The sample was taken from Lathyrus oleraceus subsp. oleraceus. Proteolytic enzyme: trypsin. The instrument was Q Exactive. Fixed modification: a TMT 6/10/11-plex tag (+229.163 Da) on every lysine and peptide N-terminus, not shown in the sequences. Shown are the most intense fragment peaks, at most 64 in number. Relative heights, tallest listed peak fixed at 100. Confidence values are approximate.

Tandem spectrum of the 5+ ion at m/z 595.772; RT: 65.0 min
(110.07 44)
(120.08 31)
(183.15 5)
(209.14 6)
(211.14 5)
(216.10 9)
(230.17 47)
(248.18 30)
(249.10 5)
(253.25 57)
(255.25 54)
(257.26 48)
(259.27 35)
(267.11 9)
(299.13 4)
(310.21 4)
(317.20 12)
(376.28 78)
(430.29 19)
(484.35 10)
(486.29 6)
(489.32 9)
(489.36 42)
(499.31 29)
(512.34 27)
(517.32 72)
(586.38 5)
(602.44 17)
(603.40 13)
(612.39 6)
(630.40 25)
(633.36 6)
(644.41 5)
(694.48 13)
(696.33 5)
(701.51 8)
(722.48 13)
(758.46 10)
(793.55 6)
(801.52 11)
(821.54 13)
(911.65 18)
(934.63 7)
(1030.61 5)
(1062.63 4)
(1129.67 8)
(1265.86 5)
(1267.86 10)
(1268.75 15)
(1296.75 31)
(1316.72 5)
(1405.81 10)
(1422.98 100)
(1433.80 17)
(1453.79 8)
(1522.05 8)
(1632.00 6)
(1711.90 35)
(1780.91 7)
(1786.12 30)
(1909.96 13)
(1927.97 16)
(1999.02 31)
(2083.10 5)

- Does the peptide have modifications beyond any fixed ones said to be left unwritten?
  No reportable modification.

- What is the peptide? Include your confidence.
  SLSLQSQTIEHVPGKPLVLLK
Estimated probability: 99%

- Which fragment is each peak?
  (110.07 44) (immonium H)
(120.08 31) (unassigned)
(183.15 5) (int. PL-CO)
(209.14 6) (unassigned)
(211.14 5) (int. PL)
(216.10 9) (int. QS)
(230.17 47) (cleaved tag)
(248.18 30) (unassigned)
(249.10 5) (int. EH-H2O)
(253.25 57) (unassigned)
(255.25 54) (unassigned)
(257.26 48) (unassigned)
(259.27 35) (unassigned)
(267.11 9) (int. EH)
(299.13 4) (unassigned)
(310.21 4) (int. PLV)
(317.20 12) (b1)
(376.28 78) (y1)
(430.29 19) (b2)
(484.35 10) (unassigned)
(486.29 6) (unassigned)
(489.32 9) (a3)
(489.36 42) (y2)
(499.31 29) (b3-H2O)
(512.34 27) (int. PGK)
(517.32 72) (b3)
(586.38 5) (unassigned)
(602.44 17) (y3)
(603.40 13) (unassigned)
(612.39 6) (b4-H2O)
(630.40 25) (b4)
(633.36 6) (unassigned)
(644.41 5) (unassigned)
(694.48 13) (unassigned)
(696.33 5) (unassigned)
(701.51 8) (y4)
(722.48 13) (int. PGKPL)
(758.46 10) (b5)
(793.55 6) (unassigned)
(801.52 11) (unassigned)
(821.54 13) (y11-NH3++)
(911.65 18) (y6)
(934.63 7) (unassigned)
(1030.61 5) (unassigned)
(1062.63 4) (unassigned)
(1129.67 8) (unassigned)
(1265.86 5) (unassigned)
(1267.86 10) (unassigned)
(1268.75 15) (unassigned)
(1296.75 31) (unassigned)
(1316.72 5) (b10)
(1405.81 10) (unassigned)
(1422.98 100) (y9)
(1433.80 17) (unassigned)
(1453.79 8) (b11)
(1522.05 8) (y10)
(1632.00 6) (unassigned)
(1711.90 35) (unassigned)
(1780.91 7) (unassigned)
(1786.12 30) (unassigned)
(1909.96 13) (unassigned)
(1927.97 16) (unassigned)
(1999.02 31) (unassigned)
(2083.10 5) (unassigned)

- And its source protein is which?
  N-acyl-aliphatic-L-amino acid amidohydrolase (KIW84_063188, A0A9D5A6G7, Pisum sativum), residues 64 to 84.